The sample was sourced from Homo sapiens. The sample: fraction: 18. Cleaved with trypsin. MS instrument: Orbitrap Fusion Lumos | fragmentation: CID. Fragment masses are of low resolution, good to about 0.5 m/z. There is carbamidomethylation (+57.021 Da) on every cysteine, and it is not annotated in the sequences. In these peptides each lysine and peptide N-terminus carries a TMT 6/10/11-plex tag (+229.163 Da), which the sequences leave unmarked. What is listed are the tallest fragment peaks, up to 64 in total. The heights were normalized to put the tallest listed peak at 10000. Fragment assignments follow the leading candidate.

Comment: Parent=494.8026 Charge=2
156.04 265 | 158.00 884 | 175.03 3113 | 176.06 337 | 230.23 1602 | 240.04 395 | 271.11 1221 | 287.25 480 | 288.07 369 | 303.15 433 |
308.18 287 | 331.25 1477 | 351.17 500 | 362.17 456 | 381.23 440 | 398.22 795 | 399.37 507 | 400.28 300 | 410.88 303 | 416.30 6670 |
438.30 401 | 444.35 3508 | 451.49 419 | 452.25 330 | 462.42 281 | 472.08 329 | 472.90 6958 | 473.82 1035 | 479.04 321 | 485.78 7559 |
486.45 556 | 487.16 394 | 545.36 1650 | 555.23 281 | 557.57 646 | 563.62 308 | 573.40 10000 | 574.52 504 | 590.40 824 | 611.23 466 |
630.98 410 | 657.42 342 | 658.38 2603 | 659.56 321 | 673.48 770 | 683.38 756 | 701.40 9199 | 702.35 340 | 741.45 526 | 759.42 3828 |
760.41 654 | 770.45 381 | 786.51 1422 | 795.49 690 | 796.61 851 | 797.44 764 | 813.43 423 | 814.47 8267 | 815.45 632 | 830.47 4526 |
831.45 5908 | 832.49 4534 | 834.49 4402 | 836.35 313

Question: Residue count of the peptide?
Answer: 7 residues.

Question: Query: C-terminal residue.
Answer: It is arginine (R).

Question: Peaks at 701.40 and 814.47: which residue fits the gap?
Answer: Measured gap 113.07 versus residue mass 113.08: a match to leucine or isoleucine (L/I).

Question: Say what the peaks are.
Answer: 175.03 [y1]; 573.40 [y5]; 416.30 [b2]; 701.40 [b5]; 814.47 [b6]; 158.00 [y1-17]; 271.11 [y2-17]; 398.22 [b2-18]; 683.38 [b5-18]; 796.61 [b6-18]; 786.51 [a6]; 485.78 [prec-18^2+]; 574.52 [y5 13C]; 815.45 [b6 13C]

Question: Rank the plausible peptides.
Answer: GEAITLR (confidence 90%)

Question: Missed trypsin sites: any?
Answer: Count: 0.

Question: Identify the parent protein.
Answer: Signal-induced proliferation-associated protein 1 (SIPA1, Q96FS4), residues 654 to 660.